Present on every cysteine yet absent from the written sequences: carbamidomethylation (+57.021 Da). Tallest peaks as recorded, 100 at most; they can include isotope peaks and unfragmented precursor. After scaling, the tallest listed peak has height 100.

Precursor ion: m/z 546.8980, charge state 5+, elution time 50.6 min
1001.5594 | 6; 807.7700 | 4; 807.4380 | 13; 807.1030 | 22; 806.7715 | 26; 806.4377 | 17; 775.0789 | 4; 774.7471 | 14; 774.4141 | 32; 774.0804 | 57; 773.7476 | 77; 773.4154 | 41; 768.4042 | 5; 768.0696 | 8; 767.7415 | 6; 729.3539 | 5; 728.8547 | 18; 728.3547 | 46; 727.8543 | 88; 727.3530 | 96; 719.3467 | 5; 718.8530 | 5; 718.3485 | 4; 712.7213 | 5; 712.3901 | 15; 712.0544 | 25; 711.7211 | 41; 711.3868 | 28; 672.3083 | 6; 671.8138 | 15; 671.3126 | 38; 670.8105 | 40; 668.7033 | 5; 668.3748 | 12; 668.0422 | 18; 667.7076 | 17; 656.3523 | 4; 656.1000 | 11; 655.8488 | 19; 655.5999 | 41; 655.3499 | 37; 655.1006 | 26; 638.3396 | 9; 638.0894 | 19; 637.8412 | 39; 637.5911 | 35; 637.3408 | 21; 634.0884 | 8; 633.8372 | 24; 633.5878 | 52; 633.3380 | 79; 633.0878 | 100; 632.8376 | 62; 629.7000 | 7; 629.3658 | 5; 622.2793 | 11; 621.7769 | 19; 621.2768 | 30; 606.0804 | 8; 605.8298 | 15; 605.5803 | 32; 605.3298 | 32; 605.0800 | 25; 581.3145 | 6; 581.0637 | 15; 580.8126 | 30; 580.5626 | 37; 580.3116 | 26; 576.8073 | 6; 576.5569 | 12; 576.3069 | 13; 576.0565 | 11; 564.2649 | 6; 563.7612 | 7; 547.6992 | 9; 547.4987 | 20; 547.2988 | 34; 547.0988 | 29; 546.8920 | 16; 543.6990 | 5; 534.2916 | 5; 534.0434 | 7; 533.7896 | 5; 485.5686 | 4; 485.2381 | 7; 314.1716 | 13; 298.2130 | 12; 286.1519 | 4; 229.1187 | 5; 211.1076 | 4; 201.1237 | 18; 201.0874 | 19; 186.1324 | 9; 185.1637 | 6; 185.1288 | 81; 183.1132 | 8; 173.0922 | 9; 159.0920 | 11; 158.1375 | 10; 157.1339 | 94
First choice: LAEVWMDSYKKIFYRRNLQAAK
Confidence in the match: probable, 90%
Elemental formula: C126H196N34O32S
Share of listed intensity explained: 31%
Order not shown by the fragments: L1-A2, S8-K22
Peaks accounted for: 157.1339 [a2], 158.1375 [a2 isotope], 159.0920 [immonium W], 185.1288 [b2], 186.1324 [b2 isotope], 201.1237 [y2-NH3], 314.1716 [b3], 629.3658 [y15+++], 629.7000 [y15+++ isotope], 667.7076 [y16+++], 668.0422 [y16+++ isotope], 668.3748 [y16+++ 2nd isotope], 668.7033 [y16+++ 3rd isotope], 711.3868 [y17+++], 711.7211 [y17+++ isotope], 712.0544 [y17+++ 2nd isotope], 712.3901 [y17+++ 3rd isotope], 773.4154 [y18+++], 773.7476 [y18+++ isotope], 774.0804 [y18+++ 2nd isotope], 774.4141 [y18+++ 3rd isotope], 806.4377 [y19+++], 806.7715 [y19+++ isotope], 807.1030 [y19+++ 2nd isotope], 807.4380 [y19+++ 3rd isotope]

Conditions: Sample organism: Homo sapiens. The protease here was trypsin. These are HCD spectra.